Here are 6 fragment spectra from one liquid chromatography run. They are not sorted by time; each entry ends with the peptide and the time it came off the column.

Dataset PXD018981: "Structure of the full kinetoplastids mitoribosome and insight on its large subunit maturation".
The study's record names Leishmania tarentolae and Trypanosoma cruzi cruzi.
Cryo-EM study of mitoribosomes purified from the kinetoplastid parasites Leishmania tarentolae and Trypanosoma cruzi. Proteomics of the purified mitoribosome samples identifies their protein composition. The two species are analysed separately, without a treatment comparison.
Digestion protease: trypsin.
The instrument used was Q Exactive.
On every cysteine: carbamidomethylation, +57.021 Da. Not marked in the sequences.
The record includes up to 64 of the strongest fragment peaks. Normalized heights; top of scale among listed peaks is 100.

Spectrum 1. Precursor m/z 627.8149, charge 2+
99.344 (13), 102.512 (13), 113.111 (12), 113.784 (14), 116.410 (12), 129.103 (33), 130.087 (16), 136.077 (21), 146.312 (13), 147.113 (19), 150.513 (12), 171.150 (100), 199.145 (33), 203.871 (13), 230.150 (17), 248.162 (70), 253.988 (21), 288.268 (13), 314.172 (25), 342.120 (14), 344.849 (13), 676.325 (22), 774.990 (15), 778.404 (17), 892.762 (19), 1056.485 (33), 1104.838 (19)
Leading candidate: VVDYAKDTDTK
Assignment confidence: almost certain, 99%
Other contenders: n/a
Interpreted peaks: 147.11 y1; 248.16 y2; 778.40 y7; 1056.49 y9; 199.15 b2; 314.17 b3; 129.10 y1-H2O; 130.09 y1-NH3; 230.15 y2-H2O; 171.15 a2; 136.08 imm. Y
Eluted at 32.5 min

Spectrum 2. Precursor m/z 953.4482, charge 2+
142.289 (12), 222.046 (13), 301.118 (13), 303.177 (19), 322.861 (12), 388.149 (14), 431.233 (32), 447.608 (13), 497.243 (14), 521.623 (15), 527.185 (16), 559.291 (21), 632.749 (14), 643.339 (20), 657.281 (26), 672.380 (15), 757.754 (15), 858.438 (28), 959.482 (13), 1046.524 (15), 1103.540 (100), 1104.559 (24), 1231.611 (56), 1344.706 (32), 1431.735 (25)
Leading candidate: SGAGDSSLQGSTGELQQQR
Assignment confidence: almost certain, 99%
Other contenders: n/a
Interpreted peaks: 303.18 y2; 431.23 y3; 559.29 y4; 672.38 y5; 858.44 y7; 959.48 y8; 1046.52 y9; 1103.54 y10; 1231.61 y11; 1344.71 y12; 1431.74 y13; 388.15 b5; 657.28 b8-H2O
Eluted at 64.2 min

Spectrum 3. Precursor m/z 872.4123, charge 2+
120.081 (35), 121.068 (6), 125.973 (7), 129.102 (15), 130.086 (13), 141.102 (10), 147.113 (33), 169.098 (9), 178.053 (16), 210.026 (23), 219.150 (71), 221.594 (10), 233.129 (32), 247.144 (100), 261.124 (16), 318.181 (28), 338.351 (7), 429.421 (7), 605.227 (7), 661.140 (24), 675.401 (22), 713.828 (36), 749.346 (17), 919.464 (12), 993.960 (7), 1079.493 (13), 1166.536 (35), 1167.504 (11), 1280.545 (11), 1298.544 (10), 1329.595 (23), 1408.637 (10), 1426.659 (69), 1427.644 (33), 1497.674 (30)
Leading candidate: VFAPYSCEDARGMIK
Assignment confidence: almost certain, 99%
Other contenders: n/a
Interpreted peaks: 147.11 y1; 675.40 y6; 919.46 y8; 1079.49 y9; 1166.54 y10; 1329.60 y11; 1426.66 y12; 713.83 y12²⁺; 1497.67 y13; 749.35 y13²⁺; 247.14 b2; 318.18 b3; 129.10 y1-H2O; 130.09 y1-NH3; 1408.64 y12-H2O; 219.15 a2; 141.10 internal AP-CO; 169.10 internal AP; 233.13 internal PY-CO; 261.12 internal PY; 120.08 imm. F
Eluted at 90.9 min

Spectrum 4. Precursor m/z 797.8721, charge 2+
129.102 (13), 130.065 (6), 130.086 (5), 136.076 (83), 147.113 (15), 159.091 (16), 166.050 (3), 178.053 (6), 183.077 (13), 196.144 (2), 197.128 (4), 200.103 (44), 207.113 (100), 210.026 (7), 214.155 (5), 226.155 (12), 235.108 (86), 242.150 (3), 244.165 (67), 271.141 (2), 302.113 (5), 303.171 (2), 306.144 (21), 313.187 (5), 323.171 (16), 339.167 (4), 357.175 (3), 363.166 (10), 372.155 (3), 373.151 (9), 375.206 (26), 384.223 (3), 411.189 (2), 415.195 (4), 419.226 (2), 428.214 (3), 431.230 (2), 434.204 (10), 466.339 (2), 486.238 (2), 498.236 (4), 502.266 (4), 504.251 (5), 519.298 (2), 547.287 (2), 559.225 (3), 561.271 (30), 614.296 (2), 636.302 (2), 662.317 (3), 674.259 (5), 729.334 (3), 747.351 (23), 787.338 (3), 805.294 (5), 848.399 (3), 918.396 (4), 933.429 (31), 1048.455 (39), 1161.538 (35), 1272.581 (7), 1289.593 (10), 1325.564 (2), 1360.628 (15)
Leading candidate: AYAQLDWWGEMPK
Assignment confidence: almost certain, 99%
Other contenders: n/a
Interpreted peaks: 147.11 y1; 244.17 y2; 375.21 y3; 504.25 y4; 561.27 y5; 747.35 y6; 933.43 y7; 1048.46 y8; 1161.54 y9; 1289.59 y10; 1360.63 y11; 235.11 b2; 306.14 b3; 434.20 b4; 547.29 b5; 662.32 b6; 848.40 b7; 129.10 y1-H2O; 130.09 y1-NH3; 226.16 y2-H2O; 486.24 y4-H2O; 729.33 y6-H2O; 1272.58 y10-NH3; 636.30 y10-H2O²⁺; 207.11 a2; 200.10 internal AQ; 214.16 internal QL-CO; 242.15 internal QL; 302.11 internal DW; 313.19 internal AQL; 357.18 internal QLD; 363.17 internal YAQ; 373.15 internal WGE; 415.20 internal LDW; 428.21 internal AQLD; 136.08 imm. Y; 159.09 imm. W
Eluted at 133.8 min

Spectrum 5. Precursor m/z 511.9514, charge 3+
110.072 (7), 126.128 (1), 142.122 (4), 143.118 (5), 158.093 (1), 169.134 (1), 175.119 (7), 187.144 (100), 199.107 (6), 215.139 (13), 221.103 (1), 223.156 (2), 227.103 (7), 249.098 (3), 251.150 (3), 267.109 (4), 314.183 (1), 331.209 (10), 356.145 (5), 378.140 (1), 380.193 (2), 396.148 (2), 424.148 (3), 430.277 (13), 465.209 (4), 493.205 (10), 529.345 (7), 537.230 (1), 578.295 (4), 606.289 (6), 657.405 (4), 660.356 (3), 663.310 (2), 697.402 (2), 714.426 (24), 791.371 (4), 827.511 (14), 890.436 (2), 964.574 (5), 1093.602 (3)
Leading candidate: TLPEEHLGQVVGVR
Assignment confidence: almost certain, 99%
Other contenders: n/a
Interpreted peaks: 175.12 y1; 331.21 y3; 430.28 y4; 529.35 y5; 657.41 y6; 714.43 y7; 827.51 y8; 964.57 y9; 1093.60 y10; 660.36 y12²⁺; 215.14 b2; 158.09 y1-NH3; 314.18 y3-NH3; 697.40 y7-NH3; 187.14 a2; 199.11 internal PE-CO; 223.16 internal HL-CO; 227.10 internal PE; 249.10 internal EH-H2O; 251.15 internal HL; 267.11 internal EH; 356.15 internal PEE; 380.19 internal EHL; 493.21 internal PEEH; 606.29 internal PEEHL; 663.31 internal PEEHLG; 110.07 imm. H
Eluted at 86.2 min

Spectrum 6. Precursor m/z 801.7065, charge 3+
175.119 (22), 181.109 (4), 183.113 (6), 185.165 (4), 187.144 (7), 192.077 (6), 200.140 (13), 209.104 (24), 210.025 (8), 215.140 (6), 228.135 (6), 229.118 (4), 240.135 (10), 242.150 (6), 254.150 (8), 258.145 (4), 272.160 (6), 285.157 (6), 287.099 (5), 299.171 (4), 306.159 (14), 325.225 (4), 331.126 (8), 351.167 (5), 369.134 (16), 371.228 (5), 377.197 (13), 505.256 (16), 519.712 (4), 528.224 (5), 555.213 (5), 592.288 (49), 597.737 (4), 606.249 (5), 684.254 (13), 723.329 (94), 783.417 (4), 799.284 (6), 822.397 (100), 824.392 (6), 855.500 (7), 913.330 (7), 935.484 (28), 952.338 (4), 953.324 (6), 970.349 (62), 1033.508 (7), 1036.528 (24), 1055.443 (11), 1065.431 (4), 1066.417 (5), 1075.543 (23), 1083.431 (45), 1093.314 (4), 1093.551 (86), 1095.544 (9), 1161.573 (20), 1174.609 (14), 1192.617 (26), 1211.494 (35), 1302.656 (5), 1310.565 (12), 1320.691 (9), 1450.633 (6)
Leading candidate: AHCWEDNGLQVGTLVMSQAMR
Assignment confidence: almost certain, 99%
Other contenders: n/a
Interpreted peaks: 175.12 y1; 306.16 y2; 377.20 y3; 505.26 y4; 592.29 y5; 723.33 y6; 822.40 y7; 935.48 y8; 1036.53 y9; 1093.55 y10; 1192.62 y11; 209.10 b2; 369.13 b3; 555.21 b4; 684.25 b5; 799.28 b6; 913.33 b7; 970.35 b8; 1083.43 b9; 1211.49 b10; 606.25 b10²⁺; 1310.57 b11; 1075.54 y10-H2O; 1174.61 y11-H2O; 1302.66 y12-H2O; 952.34 b8-H2O; 953.32 b8-NH3; 1065.43 b9-H2O; 597.74 b10-NH3²⁺; 181.11 a2; 1055.44 a9; 187.14 internal TL-CO; 200.14 internal QV-CO; 215.14 internal TL; 228.14 internal QV; 240.14 internal VGT-H2O; 242.15 internal LQ; 254.15 internal GTL-H2O; 258.15 internal VGT; 272.16 internal GTL; 285.16 internal NGL; 287.10 internal DNG; 299.17 internal GLQ; 371.23 internal VGTL
Eluted at 132.2 min